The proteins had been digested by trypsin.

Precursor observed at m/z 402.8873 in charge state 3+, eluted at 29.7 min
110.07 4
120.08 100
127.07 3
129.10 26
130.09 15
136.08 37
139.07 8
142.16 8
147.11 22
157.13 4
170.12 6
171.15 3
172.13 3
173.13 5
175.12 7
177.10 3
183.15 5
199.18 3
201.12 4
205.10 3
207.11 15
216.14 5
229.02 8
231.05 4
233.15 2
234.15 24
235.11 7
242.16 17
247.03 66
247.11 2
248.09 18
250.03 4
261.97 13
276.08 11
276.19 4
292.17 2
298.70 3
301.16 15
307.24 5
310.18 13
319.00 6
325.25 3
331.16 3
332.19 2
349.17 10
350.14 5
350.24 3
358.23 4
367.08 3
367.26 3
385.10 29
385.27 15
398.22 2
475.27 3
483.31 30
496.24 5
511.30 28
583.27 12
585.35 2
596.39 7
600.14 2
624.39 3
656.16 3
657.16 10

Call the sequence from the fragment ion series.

For precursor m/z 402.8873 and charge 3+: neutral mass 1205.640 Da.

Reading the y ions from the C-terminus, with water plus a proton (19.018) as the start:
y1 147.11: +128.09 = K
y2 234.15: +87.04 = S
y3 349.17: +115.02 = D
y4 496.24: +147.07 = F
y5 583.27: +87.03 = S
From the end of the y ladder to the whole peptide (MH+): 623.38 = a gap, left open

Reading from the N-terminal end, the b series starts at a proton (1.007):
b? 301.16: +300.15 = a gap, left open
b? 398.22: +97.06 = P
b? 511.30: +113.08 = L/I
b? 624.39: +113.09 = L/I

Together the steps give <gap 300.15>PLLSFDSK, with each open stretch written as its mass. Each L may be isoleucine.

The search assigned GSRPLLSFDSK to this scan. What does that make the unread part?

300.15 Da is GSR, whose residues add up to 300.155.
Its calculated mass is 1205.640 Da, and the precursor gives 1205.640.

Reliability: 99%
Annotated peaks:
- 147.11: y1
- 234.15: y2
- 349.17: y3
- 496.24: y4
- 583.27: y5
- 301.16: b3
- 398.22: b4
- 511.30: b5
- 624.39: b6
- 129.10: y1-H2O
- 130.09: y1-NH3
- 216.14: y2-H2O
- 331.16: y3-H2O
- 483.31: a5
- 596.39: a6
- 350.14: SFD internal
- 120.08: Imm-F